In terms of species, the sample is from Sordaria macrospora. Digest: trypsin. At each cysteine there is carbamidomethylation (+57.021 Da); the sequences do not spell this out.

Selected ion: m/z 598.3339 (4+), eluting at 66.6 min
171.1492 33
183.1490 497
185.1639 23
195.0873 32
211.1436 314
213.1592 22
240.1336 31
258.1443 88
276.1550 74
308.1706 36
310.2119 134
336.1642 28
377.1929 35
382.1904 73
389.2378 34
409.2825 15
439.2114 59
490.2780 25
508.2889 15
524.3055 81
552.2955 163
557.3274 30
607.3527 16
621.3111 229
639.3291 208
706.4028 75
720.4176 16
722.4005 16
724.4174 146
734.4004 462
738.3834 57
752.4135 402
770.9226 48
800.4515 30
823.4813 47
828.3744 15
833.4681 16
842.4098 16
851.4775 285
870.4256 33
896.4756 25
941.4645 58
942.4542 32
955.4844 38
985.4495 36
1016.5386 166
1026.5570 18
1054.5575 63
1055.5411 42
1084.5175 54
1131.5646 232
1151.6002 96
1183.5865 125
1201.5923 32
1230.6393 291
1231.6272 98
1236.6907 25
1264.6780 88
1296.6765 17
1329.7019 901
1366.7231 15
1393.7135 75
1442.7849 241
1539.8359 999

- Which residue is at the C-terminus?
  K = lysine.

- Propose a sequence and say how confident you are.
  #1 MLHGLSLVPIVVDSERSPALEK: confident

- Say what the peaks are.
  183.1490 is internal PI-CO, 185.1639 is internal LV-CO, 195.0873 is internal HG, 211.1436 is internal PI, 213.1592 is internal LV, 258.1443 is y2-H2O, 276.1550 is y2, 308.1706 is internal LHG, 310.2119 is internal LVP, 382.1904 is b3, 389.2378 is y3, 409.2825 is internal VPIV, 439.2114 is b4, 524.3055 is internal PIVVD, 552.2955 is b5, 557.3274 is y5, 621.3111 is b6-H2O, 639.3291 is b6, 722.4005 is b14-H2O++, 724.4174 is a7, 734.4004 is b7-H2O, 752.4135 is b7, 800.4515 is y7, 823.4813 is a8, 833.4681 is b8-H2O, 851.4775 is b8, 1016.5386 is y9, 1131.5646 is y10, 1230.6393 is y11, 1329.7019 is y12, 1442.7849 is y13, 1539.8359 is y14

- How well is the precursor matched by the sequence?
  Calculated m/z 598.3333 implies an error of +1.1 ppm.